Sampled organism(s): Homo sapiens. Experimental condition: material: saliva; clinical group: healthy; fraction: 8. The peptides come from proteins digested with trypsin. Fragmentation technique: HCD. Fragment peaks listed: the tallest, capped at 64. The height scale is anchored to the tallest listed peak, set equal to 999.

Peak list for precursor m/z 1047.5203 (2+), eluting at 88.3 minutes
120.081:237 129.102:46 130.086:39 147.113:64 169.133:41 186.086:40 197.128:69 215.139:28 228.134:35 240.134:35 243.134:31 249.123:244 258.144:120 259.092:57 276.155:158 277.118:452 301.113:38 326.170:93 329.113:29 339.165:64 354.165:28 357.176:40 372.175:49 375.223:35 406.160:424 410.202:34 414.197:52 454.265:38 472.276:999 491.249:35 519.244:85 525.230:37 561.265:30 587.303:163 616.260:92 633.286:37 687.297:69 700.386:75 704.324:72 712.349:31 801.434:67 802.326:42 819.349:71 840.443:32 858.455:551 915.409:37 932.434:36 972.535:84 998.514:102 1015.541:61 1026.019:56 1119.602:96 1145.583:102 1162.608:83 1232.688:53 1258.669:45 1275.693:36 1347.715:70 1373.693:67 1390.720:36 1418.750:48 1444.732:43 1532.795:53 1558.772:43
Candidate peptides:
1. FEELNADLFR(+0.98)GTLDPVEK (almost certain, 99%)
Modified residues: citrullination on R10; Formula: C94H144N22O32; Precursor error: -2.7 ppm; Explained intensity: 90%; Bond coverage: 16 of 17; Precursor neutral mass: 2093.026 Da
Peak annotations:
| m/z | ion |
|---|---|
| 120.081 | immonium F |
| 129.102 | y1-H2O |
| 130.086 | y1-NH3 |
| 147.113 | y1 |
| 169.133 | internal-PV-CO |
| 186.086 | internal-NA |
| 197.128 | internal-PV |
| 215.139 | internal-TL |
| 228.134 | internal-LN |
| 243.134 | internal-EL |
| 249.123 | a2 |
| 258.144 | y2-H2O |
| 259.092 | internal-EE |
| 276.155 | y2 |
| 277.118 | b2 |
| 301.113 | internal-NAD |
| 326.170 | internal-LDP |
| 339.165 | internal-ELN-H2O |
| 354.165 | internal-EEL-H2O |
| 357.176 | internal-ELN |
| 372.175 | internal-EEL |
| 375.223 | y3 |
| 406.160 | b3 |
| 414.197 | internal-LNAD |
| 454.265 | y4-H2O |
| 472.276 | y4 |
| 491.249 | a4 |
| 519.244 | b4 |
| 587.303 | y5 |
| 616.260 | b5-NH3 |
| 633.286 | b5 |
| 687.297 | b6-NH3 |
| 700.386 | y6 |
| 704.324 | b6 |
| 801.434 | y7 |
| 802.326 | b7-NH3 |
| 819.349 | b7 |
| 840.443 | y8-H2O |
| 858.455 | y8 |
| 915.409 | b8-NH3 |
| 932.434 | b8 |
| 998.514 | y9-NH3 |
| 1015.541 | y9 |
| 1145.583 | y10-NH3 |
| 1162.608 | y10 |
| 1258.669 | y11-NH3 |
| 1275.693 | y11 |
| 1373.693 | y12-NH3 |
| 1390.720 | y12 |
| 1444.732 | y13-NH3 |
| 1558.772 | y14-NH3 |